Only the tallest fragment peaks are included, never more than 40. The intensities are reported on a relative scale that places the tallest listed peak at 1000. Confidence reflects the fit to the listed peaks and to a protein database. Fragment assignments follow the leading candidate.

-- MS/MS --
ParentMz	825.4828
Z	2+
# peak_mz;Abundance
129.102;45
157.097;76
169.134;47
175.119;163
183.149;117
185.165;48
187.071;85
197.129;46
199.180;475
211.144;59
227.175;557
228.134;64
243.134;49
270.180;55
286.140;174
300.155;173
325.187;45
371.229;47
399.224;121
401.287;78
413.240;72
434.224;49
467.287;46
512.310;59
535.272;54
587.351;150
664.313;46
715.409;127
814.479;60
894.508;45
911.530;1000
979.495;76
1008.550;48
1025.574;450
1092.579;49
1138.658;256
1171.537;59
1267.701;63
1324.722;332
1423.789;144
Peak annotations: y1 175.119; y3 401.287; y5 587.351; y6 715.409; y7 814.479; y8 911.530; y9 1025.574; y10 1138.658; y11 1267.701; y12 1324.722; y13 1423.789; b2 227.175; b5 512.310; y8-NH3 894.508; y9-NH3 1008.550; a2 199.180; int VG-CO 129.102; int VG 157.097; int PV-CO 169.134; int GE 187.071; int PV 197.129; int LN 228.134; int EL 243.134; int LVG 270.180; int VGE 286.140; int GEL 300.155; int LNP 325.187; int LVGE 399.224; int GELI 413.240
Proposed peptides:
1. LLVGELNPVQGELIR (prob. 99%)
Formula: C74H128N20O22; Theoretical neutral mass: 1648.9512 Da; Error: -0.1 ppm; Backbone bonds with an ion: 11 of 14; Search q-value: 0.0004; Neutral mass: 1648.951 Da

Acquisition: Species listed for the study: Spodoptera frugiperda and Trichoplusia ni. Experimental condition: strain: Sf21; material: cells; extract: tryptic peptides, high pH reversed-phase prefractionated; method: MaxQuant Andromeda peak list, HCD FTMS. The peptides come from proteins digested with trypsin. Fragment peaks have been charge-reduced to 1+ wherever their charge could be determined.